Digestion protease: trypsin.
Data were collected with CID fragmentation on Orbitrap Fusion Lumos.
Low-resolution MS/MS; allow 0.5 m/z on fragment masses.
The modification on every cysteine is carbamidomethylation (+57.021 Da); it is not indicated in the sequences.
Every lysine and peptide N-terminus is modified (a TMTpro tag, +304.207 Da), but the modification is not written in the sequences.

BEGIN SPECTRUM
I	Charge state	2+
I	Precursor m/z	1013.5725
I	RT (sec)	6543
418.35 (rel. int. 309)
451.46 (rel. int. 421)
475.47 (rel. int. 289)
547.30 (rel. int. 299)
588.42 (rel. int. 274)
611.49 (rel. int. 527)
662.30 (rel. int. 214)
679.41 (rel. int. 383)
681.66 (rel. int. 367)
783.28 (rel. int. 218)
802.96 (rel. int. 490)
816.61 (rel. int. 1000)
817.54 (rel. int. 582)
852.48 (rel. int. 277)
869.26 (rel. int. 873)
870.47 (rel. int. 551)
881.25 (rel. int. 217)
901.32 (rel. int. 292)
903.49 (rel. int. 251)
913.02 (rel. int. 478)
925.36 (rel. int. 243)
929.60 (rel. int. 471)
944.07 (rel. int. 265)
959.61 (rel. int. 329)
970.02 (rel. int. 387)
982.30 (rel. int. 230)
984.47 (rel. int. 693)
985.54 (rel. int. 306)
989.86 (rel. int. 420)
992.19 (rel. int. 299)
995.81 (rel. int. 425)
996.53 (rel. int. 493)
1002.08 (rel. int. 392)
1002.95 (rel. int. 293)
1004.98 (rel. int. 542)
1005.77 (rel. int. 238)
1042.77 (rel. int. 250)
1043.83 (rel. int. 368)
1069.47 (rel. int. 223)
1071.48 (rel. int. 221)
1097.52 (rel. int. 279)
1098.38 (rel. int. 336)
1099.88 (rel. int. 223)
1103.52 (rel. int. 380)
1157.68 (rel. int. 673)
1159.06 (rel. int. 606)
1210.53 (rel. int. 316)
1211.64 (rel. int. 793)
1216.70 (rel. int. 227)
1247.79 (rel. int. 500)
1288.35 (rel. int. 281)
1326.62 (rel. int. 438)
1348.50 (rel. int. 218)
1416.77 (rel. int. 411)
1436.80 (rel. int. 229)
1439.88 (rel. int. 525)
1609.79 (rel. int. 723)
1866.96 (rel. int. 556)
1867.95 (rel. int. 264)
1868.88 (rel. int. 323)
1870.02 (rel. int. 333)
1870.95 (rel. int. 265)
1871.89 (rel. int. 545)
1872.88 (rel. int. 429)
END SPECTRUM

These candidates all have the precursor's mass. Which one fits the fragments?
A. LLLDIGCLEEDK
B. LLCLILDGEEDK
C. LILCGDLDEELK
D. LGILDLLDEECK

Best fit: D

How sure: almost certain, 99%
What each peak is:
b1 418.35
y1 451.46
b2 475.47
b3 588.42
y2 611.49
b5 816.61
b5 13C 817.54
y4-17 852.48
y4 869.26
b6 929.60
y5 984.47
y5 13C 985.54
precursor-18^2+ 1004.98
b7 1042.77
y6 1097.52
b8 1157.68
y7 1210.53